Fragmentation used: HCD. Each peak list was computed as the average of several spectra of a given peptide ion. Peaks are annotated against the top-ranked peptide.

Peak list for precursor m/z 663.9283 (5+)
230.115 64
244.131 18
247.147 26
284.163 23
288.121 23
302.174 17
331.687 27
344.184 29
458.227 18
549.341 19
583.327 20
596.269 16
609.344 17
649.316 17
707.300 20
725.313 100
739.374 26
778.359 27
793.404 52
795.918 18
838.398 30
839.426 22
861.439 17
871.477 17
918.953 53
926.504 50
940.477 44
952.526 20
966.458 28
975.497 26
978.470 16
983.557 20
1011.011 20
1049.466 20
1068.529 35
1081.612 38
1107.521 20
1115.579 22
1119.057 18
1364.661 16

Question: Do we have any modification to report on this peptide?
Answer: None to report.

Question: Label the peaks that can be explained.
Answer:
| m/z | ion |
|---|---|
| 725.313 | b8+ |
| 918.953 | y15++ |
| 1068.529 | y18++ |
| 838.398 | b9+ |
| 966.458 | b10+ |
| 778.359 | y6+ |
| 739.374 | y12++ |
| 975.497 | y16++ |
| 288.121 | internal TDA |
| 1011.011 | y17++ |
| 1107.521 | y9+ |
| 707.300 | b8-H2O+ |
| 1119.057 | y19++ |
| 795.918 | y13++ |
| 458.227 | internal QLTD |
| 649.316 | y5+ |
| 861.439 | y14++ |
| 1364.661 | y11+ |
| 978.470 | y8+ |
| 596.269 | b7+ |

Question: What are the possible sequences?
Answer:
1. TPPGAGDEIQLTDAIDMLIEKETVEAYHMK (prob. 99%)

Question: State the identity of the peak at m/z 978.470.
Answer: Peak m/z 978.470 -> y8+: the last 8 residues (TVEAYHMK), charge 1+.

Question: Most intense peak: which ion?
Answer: Peak at m/z 725.313, assigned b8+: the first 8 residues (TPPGAGDE), charge 1+.